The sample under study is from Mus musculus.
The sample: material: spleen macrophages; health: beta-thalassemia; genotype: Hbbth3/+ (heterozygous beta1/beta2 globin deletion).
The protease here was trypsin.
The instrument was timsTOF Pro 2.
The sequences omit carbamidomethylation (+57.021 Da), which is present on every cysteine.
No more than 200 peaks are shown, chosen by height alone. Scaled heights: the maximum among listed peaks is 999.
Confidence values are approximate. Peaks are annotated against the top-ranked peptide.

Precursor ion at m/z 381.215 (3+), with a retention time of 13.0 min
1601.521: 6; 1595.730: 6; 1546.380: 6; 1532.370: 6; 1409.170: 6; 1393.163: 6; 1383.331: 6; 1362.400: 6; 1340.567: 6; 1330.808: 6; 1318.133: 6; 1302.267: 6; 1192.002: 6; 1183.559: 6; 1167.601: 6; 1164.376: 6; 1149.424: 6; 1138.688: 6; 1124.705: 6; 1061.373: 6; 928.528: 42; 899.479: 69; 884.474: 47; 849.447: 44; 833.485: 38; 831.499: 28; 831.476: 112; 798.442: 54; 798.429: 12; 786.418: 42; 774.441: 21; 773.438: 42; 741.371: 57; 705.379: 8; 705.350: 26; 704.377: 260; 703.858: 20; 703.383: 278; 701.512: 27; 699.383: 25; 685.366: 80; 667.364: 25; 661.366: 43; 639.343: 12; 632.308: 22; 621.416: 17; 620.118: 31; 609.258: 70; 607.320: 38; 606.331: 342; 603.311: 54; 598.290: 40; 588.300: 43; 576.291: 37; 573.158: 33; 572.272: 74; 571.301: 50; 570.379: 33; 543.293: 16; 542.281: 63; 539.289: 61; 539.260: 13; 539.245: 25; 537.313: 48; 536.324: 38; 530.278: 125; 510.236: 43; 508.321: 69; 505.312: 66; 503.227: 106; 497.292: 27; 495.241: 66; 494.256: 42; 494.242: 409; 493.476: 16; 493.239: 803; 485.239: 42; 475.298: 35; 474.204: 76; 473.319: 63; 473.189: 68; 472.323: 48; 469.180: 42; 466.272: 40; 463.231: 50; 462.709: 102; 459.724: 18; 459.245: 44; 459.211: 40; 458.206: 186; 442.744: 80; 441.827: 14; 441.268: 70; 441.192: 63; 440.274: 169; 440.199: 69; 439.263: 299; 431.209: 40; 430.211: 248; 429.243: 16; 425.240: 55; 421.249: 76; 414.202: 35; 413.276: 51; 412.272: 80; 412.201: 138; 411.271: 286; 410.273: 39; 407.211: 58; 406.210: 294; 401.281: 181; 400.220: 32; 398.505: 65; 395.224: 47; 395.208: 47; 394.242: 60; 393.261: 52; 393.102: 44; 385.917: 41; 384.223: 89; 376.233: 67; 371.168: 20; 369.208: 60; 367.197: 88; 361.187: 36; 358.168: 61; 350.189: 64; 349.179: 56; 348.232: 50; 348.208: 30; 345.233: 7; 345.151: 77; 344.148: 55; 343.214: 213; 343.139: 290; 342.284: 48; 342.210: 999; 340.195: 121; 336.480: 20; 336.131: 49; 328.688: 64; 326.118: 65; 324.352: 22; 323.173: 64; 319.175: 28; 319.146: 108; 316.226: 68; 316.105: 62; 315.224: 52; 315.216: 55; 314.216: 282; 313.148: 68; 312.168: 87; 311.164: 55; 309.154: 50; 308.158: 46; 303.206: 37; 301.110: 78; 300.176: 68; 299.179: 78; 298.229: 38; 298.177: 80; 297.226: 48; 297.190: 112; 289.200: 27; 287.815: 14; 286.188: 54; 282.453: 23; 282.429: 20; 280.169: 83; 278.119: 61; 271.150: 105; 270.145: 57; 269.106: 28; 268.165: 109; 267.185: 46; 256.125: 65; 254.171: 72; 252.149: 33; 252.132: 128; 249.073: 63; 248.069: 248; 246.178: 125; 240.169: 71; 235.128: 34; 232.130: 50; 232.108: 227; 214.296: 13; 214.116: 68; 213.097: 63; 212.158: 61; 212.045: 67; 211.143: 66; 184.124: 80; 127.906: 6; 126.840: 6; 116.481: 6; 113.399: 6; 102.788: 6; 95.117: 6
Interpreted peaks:
211.143 b2-NH3
214.116 internal VGG
246.178 y2
252.132 internal GPP
267.185 b3-H2O
268.165 b3-NH3
309.154 internal GGPP
314.216 a4
315.216 a4 13C
342.210 b4
343.214 b4 13C
395.224 internal PPLS
406.210 y3
407.211 y3 13C
411.271 a5
412.272 a5 13C
421.249 b5-H2O
439.263 b5
458.206 internal PLSC
459.211 internal PLSC 13C
493.239 y4
494.242 y4 13C
508.321 a6
536.324 b6
606.331 y5
685.366 y6-H2O
703.383 y6
Possible identities:
  KVGGPPLSCVK - 0.99
Matched intensity: 38%; Backbone bonds with an ion: 6 of 10